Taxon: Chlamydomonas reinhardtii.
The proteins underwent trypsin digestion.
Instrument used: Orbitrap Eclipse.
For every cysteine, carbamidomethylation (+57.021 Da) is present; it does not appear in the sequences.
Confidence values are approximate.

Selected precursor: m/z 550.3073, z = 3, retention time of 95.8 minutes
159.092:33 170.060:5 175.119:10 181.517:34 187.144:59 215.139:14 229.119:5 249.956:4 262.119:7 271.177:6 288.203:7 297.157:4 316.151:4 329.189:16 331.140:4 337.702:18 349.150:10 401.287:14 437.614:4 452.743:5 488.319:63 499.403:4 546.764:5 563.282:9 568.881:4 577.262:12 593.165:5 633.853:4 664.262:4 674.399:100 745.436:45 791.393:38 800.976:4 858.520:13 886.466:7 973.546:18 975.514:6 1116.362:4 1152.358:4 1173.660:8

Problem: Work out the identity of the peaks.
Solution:
m/z 159.09: immonium W
m/z 175.12: y1
m/z 187.14: a2
m/z 215.14: b2
m/z 229.12: int(LD)
m/z 262.12: int(FN)
m/z 271.18: y2-NH3
m/z 288.20: y2
m/z 316.15: int(SLD)
m/z 329.19: y5-NH3²⁺
m/z 331.14: int(FNS-H2O)
m/z 337.70: y5²⁺
m/z 349.15: int(FNS)
m/z 401.29: y3
m/z 488.32: y4
m/z 563.28: b5
m/z 674.40: y5
m/z 745.44: y6
m/z 791.39: b7
m/z 858.52: y7
m/z 886.47: b8-H2O
m/z 973.55: y8
m/z 975.51: b9
m/z 1173.66: y10

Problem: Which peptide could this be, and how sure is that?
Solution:
  TIFNSLDLAWSLLR, 99%

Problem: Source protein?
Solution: Vacuolar proton pump subunit B (CHLRE_02g076350v5, A8IA45), residues 466 to 479.

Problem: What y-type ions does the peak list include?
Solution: y1, y2, y3, y4, y5, y6, y7, y8 and y10.